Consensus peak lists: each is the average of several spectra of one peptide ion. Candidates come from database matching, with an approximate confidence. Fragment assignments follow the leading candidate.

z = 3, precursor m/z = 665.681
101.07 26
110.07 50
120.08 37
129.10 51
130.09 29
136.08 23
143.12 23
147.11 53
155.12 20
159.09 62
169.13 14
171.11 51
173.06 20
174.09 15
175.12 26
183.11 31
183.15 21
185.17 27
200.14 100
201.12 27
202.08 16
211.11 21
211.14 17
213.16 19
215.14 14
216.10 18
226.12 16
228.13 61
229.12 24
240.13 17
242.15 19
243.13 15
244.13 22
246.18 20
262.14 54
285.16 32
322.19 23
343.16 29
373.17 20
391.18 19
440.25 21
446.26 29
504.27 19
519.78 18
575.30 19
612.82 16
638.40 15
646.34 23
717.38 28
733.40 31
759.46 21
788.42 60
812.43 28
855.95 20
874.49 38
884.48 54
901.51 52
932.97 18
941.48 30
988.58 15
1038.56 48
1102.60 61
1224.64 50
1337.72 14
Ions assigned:
147.11 y1
262.14 y2
391.18 y3
504.27 y4
575.30 y5
646.34 y6
717.38 y7
788.42 y8
901.51 y9
1038.56 y10
519.78 y10 2+
1224.64 y11
612.82 y11 2+
1337.72 y12
733.40 y14 2+
812.43 y16 2+
855.95 y17 2+
941.48 y19 2+
171.11 b2
285.16 b3
129.10 y1-H2O
130.09 y1-NH3
244.13 y2-H2O
373.17 y3-H2O
884.48 y9-NH3
932.97 y19-NH3 2+
143.12 a2
174.09 internal-NS-CO
202.08 internal-NS
215.14 internal-LE-CO
216.10 internal-GTG
242.15 internal-GAI
243.13 internal-LE
322.19 internal-HLA
110.07 H immonium
159.09 W immonium
Candidate sequences:
1. IGNSGTGAIWHLAAAALEDK | very strong
Calculated monoisotopic mass: 1994.0221 Da | Bonds covered: 17 of 19 | Residues whose order the peaks leave open: G5-T6, G7-A8

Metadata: The sample was sourced from Escherichia coli. Frag. method: HCD.